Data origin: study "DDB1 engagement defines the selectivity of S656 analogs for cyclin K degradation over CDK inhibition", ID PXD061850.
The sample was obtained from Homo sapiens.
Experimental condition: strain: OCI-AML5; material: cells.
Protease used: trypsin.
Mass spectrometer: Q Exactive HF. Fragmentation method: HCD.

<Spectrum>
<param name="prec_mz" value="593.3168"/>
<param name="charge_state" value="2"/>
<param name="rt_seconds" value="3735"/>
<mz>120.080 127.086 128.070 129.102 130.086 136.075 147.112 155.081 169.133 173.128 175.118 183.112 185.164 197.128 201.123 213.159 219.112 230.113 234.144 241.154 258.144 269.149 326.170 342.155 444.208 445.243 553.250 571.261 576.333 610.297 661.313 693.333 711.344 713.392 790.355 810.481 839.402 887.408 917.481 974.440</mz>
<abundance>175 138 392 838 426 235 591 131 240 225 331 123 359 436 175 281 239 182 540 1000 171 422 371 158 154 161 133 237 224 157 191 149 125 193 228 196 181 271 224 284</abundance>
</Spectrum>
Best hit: (+26)-LEGFHTQISK
Reliability: 90%
Precursor mass error: +0.1 ppm
Intensity explained: 57%
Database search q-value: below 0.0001
Source protein: Proteasome activator complex subunit 1 (PSME1, Q06323)
Species: Homo sapiens
Precursor neutral mass: 1184.619 Da
Order taken from the database: L1-E2
Matched peaks: 120.080 -> immonium F, 129.102 -> y1-H2O, 130.086 -> y1-NH3, 147.112 -> y1, 173.128 -> int(IS-CO), 183.112 -> int(IS-H2O), 201.123 -> int(IS), 230.113 -> int(TQ), 234.144 -> y2, 241.154 -> a2, 269.149 -> b2, 326.170 -> b3, 342.155 -> int(GFH), 576.333 -> y5, 610.297 -> b5, 693.333 -> b6-H2O, 711.344 -> b6, 713.392 -> y6, 839.402 -> b7, 917.481 -> y8